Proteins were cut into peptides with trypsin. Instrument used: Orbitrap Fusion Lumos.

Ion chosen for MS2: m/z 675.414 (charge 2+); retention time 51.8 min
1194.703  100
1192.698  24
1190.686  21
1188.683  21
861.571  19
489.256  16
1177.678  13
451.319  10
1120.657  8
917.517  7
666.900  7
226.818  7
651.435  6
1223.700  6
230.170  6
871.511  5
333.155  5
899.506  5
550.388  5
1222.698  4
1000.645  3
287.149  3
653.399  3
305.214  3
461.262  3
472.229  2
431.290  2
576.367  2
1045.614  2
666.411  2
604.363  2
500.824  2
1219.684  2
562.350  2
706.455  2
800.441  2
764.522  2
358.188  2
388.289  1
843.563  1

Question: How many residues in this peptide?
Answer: Peptide length = 9 residues.

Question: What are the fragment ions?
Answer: y1 at 451.319; y2 at 550.388; y3 at 651.435; y4 at 764.522; y5 at 861.571; y5^2 at 431.290; b3 at 333.155; b4 at 489.256; b7 at 800.441; b8 at 899.506; y5-H2O at 843.563; y6-NH3 at 1000.645; y6-NH3^2 at 500.824; b4-NH3 at 472.229; a4 at 461.262; a8 at 871.511; precursor-H2O^2 at 666.411; precursor-NH3^2 at 666.900; whole tag at 305.214

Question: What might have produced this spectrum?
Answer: NAFRPLTVK(tmtpro)
Confidence in the match: very strong

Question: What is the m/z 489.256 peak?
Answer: What appears at m/z 489.256 is b4, namely the first 4 residues (NAFR), charge 1+.

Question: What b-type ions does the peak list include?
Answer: b3, b4, b7 and b8.